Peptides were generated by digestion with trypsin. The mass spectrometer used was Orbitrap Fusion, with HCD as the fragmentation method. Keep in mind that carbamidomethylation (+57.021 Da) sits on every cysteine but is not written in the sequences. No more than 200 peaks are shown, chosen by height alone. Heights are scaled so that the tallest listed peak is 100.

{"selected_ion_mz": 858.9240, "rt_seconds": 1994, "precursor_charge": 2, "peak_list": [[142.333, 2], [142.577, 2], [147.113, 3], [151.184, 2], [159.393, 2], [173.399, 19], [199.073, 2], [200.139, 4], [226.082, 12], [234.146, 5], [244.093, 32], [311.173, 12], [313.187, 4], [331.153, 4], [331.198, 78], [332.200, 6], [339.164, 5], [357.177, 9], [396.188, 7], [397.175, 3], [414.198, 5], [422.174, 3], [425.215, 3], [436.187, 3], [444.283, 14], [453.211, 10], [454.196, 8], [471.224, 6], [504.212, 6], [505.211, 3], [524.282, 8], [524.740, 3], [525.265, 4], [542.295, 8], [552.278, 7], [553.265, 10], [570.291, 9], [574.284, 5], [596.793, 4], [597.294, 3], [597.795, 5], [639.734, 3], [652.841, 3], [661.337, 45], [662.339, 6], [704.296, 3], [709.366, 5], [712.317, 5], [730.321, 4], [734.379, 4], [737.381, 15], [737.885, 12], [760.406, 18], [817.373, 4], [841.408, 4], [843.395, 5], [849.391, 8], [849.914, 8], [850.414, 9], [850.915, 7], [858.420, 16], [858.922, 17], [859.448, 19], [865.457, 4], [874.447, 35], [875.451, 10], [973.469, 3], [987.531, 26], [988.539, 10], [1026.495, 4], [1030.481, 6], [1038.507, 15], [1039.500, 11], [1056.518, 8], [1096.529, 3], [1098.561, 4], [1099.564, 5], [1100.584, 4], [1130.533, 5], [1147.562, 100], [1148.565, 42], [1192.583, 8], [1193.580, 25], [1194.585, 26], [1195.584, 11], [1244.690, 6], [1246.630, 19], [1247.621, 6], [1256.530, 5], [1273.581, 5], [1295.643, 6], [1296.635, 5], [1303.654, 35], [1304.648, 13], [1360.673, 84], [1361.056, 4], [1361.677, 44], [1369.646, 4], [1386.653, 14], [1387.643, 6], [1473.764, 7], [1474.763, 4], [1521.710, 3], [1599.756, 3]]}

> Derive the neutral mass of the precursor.
1715.833 Da, from (m/z − 1.00728) × 2.

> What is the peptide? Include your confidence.
* ENIGGVCLNVGCIPSK (99%)

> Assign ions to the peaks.
147.113: y1; 234.146: y2; 331.198: y3; 444.283: y4; 661.337: y6; 760.406: y7; 874.447: y8; 987.531: y9; 1147.562: y10; 574.284: y10++; 1246.630: y11; 1303.654: y12; 1360.673: y13; 1473.764: y14; 737.381: y14++; 244.093: b2; 357.177: b3; 414.198: b4; 471.224: b5; 570.291: b6; 730.321: b7; 1056.518: b10; 1273.581: b12; 1386.653: b13; 313.187: y3-H2O; 1130.533: y10-NH3; 226.082: b2-H2O; 339.164: b3-H2O; 396.188: b4-H2O; 397.175: b4-NH3; 453.211: b5-H2O; 454.196: b5-NH3; 552.278: b6-H2O; 553.265: b6-NH3; 712.317: b7-H2O; 1038.507: b10-H2O; 542.295: a6; 849.914: parent-H2O++; 850.414: parent-NH3++; 858.922: parent++; 332.200: y3 iso1; 662.339: y6 iso1; 737.885: y14++ iso1; 850.915: parent-NH3++ iso1; 875.451: y8 iso1; 988.539: y9 iso1; 1148.565: y10 iso1; 1304.648: y12 iso1; 1361.677: y13 iso1; 1474.763: y14 iso1

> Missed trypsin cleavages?
Count: 0.